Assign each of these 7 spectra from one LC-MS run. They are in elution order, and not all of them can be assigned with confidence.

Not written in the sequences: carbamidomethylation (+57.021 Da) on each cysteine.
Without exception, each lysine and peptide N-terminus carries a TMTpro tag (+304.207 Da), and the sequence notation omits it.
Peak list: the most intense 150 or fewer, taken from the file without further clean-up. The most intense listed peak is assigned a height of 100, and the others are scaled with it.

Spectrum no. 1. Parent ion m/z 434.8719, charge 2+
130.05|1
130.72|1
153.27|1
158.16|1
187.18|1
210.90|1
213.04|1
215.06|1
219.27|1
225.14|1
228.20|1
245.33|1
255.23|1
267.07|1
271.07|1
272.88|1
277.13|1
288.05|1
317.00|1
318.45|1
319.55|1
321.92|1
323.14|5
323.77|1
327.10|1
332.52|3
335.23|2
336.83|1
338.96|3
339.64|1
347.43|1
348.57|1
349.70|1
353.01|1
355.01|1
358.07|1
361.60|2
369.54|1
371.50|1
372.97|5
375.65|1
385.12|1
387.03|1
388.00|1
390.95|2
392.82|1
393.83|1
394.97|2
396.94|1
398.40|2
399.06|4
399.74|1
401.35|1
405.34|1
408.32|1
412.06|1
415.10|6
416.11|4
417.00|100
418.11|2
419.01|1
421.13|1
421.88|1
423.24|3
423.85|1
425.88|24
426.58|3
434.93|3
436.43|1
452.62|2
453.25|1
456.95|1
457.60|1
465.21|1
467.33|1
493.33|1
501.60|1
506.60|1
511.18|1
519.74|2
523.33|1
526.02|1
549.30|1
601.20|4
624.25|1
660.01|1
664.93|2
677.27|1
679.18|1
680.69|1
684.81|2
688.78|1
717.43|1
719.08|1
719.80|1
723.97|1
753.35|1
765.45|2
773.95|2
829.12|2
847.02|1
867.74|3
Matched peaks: -
Interpretation: not identified

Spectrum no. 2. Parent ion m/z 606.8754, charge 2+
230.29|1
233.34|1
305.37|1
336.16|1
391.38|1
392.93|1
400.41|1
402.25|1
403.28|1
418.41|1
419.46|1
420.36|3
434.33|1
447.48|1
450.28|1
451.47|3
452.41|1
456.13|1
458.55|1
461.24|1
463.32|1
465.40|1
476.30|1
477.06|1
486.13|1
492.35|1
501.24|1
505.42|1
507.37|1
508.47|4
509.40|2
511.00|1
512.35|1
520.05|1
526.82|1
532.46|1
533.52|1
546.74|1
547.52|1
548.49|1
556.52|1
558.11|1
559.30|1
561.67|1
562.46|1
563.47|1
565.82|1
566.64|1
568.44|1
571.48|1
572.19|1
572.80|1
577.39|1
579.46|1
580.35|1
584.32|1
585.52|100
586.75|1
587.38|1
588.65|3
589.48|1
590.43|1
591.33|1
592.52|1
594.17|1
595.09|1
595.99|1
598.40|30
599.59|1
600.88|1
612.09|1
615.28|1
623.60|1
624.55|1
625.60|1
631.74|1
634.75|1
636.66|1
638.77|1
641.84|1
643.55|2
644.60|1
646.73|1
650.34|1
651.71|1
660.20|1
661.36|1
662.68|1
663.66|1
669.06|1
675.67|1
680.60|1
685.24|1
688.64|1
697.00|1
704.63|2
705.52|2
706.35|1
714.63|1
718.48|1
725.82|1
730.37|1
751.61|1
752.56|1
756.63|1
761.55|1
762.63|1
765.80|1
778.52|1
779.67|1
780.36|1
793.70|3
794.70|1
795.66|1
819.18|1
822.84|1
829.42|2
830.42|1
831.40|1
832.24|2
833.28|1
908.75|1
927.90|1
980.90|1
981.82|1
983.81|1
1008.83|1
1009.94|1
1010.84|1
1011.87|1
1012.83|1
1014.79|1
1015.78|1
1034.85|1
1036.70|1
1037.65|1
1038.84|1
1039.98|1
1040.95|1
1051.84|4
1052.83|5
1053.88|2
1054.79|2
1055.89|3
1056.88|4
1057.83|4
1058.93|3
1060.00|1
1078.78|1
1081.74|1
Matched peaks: -
Interpretation: unknown

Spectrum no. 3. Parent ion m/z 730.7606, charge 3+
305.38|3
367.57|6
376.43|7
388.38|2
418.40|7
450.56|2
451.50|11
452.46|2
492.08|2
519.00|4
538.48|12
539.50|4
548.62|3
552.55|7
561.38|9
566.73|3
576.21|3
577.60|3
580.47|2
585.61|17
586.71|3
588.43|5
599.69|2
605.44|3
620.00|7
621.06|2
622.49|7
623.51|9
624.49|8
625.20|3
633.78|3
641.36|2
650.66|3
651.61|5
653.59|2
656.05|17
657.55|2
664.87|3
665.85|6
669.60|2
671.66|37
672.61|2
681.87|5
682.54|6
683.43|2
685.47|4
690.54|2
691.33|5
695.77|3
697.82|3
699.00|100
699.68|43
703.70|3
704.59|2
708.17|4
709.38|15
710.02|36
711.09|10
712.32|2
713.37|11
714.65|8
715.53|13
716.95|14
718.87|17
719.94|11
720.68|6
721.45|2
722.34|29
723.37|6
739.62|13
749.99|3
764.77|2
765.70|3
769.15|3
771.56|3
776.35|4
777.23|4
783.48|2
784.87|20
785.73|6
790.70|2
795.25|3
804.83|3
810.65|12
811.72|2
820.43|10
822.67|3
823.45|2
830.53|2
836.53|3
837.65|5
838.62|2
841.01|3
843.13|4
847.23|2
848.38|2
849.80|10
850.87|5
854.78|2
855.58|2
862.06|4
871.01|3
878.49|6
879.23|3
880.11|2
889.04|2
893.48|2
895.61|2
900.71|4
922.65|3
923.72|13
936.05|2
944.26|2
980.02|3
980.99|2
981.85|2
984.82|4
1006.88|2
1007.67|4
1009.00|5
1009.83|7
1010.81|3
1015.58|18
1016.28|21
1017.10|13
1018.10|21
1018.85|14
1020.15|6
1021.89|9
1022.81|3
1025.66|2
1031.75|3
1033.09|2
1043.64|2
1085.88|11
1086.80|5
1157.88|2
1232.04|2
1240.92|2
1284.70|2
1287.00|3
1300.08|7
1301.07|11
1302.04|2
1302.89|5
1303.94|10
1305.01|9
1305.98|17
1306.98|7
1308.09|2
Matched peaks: -
Interpretation: no peptide assigned

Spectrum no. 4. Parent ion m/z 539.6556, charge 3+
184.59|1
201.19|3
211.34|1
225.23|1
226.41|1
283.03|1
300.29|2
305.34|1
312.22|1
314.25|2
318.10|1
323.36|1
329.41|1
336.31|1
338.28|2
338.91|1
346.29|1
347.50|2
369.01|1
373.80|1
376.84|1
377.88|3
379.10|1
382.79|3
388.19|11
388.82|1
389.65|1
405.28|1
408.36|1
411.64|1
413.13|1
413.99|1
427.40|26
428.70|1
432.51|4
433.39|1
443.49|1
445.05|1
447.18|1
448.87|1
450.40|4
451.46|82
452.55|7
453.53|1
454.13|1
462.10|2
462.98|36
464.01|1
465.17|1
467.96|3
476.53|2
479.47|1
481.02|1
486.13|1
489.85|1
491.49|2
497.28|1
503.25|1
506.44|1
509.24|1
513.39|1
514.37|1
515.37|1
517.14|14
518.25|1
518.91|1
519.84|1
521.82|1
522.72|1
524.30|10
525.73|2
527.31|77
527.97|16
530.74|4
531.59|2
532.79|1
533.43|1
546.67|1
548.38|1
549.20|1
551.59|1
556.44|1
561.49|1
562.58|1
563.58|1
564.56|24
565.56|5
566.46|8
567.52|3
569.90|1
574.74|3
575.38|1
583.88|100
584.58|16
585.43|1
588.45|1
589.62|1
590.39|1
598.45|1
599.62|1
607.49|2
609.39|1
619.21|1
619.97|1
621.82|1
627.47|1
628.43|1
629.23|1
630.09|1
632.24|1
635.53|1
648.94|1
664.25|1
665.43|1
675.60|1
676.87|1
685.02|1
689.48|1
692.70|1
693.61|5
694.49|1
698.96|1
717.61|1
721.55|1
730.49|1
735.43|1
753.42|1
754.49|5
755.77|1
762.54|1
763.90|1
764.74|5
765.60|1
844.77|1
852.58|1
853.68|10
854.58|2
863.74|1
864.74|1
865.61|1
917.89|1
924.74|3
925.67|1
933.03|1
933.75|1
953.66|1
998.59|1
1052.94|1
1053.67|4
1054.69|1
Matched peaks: 451.46 y1, 754.49 y3, 377.88 y3^2, 853.68 y4, 427.40 y4^2, 924.74 y5, 462.98 y5^2, 693.61 b3, 347.50 b3^2, 764.74 b4, 382.79 b4^2, 432.51 b5^2, 583.88 b7^2, 452.55 y1 13C, 694.49 b3 13C, 765.60 b4 13C, 854.58 y4 13C, 925.67 y5 13C
Interpretation: TRMAVM(+15.99)RK
Posterior probability: 35%
Next best: none

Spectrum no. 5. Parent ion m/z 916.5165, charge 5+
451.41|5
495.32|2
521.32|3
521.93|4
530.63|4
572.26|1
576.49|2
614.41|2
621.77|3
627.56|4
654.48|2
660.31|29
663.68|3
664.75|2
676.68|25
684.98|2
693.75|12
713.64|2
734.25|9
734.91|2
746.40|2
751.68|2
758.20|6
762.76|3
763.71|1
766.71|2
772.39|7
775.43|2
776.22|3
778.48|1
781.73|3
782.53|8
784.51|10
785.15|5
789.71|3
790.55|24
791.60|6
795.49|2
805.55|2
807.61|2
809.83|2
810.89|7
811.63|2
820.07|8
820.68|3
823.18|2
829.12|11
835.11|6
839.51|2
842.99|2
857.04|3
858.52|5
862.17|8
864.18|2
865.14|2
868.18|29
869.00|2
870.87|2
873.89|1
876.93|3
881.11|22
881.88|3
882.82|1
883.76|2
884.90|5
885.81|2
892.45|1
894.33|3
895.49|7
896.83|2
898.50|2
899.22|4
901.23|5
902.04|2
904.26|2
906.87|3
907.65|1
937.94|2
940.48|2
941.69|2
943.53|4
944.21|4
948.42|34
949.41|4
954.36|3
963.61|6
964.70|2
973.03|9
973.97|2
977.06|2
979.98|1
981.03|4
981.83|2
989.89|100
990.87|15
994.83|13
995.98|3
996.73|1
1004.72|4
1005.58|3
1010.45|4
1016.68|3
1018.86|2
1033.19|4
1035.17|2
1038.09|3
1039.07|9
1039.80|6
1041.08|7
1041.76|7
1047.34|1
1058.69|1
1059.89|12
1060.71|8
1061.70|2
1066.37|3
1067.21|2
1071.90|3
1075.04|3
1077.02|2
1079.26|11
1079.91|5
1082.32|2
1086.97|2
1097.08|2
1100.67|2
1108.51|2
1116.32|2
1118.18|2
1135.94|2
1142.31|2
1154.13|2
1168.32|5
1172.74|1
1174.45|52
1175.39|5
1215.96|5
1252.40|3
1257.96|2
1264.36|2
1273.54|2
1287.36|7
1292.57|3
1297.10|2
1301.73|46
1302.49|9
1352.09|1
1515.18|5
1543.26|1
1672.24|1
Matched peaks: 451.41 y1, 676.68 y6^2, 734.25 y7^2, 784.51 y8^2, 989.89 y12^2, 1039.07 y13^2, 1079.26 y23^3, 1174.45 y26^3, 790.55 b5, 994.83 b15^2, 791.60 b5 13C
Interpretation: SDSPVPTAPTSGGPKPSTASAVPELATDPELEKK
Posterior probability: 90%
Next best: none
Intensity explained: 30%
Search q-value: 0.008
Species: Homo sapiens

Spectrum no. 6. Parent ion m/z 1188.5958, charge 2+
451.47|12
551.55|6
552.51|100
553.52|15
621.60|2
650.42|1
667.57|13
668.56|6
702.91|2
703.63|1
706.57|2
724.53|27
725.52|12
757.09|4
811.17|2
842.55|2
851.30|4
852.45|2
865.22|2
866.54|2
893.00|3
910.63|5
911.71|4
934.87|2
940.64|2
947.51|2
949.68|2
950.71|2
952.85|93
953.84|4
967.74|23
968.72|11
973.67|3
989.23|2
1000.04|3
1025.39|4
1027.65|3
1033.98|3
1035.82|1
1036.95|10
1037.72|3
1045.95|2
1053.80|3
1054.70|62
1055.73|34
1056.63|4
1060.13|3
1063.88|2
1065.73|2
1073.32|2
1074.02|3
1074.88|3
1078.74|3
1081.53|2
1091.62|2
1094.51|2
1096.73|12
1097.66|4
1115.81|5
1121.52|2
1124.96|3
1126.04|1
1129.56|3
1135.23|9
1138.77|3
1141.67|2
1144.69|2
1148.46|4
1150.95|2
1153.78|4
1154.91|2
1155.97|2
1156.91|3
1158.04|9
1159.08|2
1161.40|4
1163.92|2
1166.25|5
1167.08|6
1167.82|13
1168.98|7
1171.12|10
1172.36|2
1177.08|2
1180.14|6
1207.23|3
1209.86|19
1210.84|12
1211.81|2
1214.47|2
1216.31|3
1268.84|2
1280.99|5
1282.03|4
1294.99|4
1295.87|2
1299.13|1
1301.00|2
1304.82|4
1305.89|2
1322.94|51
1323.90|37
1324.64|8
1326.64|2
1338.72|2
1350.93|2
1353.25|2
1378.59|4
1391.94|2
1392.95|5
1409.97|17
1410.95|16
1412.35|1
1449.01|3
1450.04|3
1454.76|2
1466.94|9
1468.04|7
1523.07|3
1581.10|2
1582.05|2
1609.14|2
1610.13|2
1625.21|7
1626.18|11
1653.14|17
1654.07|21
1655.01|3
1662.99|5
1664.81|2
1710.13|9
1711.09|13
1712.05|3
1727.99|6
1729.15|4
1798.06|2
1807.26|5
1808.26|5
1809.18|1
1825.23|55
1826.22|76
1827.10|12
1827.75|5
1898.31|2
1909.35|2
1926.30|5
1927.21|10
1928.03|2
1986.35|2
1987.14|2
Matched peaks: -
Interpretation: unknown

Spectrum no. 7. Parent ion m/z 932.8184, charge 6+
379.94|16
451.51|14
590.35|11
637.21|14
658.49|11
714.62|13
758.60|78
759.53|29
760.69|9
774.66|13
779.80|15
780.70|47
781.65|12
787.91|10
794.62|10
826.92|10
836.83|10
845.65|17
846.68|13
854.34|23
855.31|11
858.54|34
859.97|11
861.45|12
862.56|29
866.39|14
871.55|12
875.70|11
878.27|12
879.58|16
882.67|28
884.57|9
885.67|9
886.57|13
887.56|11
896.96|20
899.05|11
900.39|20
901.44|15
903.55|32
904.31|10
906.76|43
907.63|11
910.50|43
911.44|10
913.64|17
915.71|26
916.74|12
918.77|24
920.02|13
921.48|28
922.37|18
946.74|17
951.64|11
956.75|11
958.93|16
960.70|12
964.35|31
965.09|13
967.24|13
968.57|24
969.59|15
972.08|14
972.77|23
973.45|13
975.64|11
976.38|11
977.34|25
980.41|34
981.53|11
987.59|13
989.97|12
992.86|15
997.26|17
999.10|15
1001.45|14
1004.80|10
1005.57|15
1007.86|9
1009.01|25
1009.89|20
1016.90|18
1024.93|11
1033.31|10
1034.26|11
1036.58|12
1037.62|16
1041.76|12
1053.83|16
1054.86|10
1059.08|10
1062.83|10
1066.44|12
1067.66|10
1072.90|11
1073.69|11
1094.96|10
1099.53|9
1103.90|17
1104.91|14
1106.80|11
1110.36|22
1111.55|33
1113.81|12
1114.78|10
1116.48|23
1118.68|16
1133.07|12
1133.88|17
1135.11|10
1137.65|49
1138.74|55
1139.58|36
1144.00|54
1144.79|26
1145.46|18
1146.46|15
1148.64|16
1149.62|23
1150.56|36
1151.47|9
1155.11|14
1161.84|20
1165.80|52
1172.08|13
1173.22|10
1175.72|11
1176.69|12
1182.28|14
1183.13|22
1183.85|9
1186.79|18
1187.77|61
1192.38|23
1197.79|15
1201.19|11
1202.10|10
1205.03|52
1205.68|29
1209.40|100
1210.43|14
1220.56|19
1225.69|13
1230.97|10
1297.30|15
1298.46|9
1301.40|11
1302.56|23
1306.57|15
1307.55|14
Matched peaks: -
Interpretation: unassigned

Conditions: The sample comes from Homo sapiens. Experimental condition: strain: Ramos; material: cells. enzyme=trypsin. The technique used to fragment the peptides was CID. Expect fragment mass errors of up to 0.5 m/z.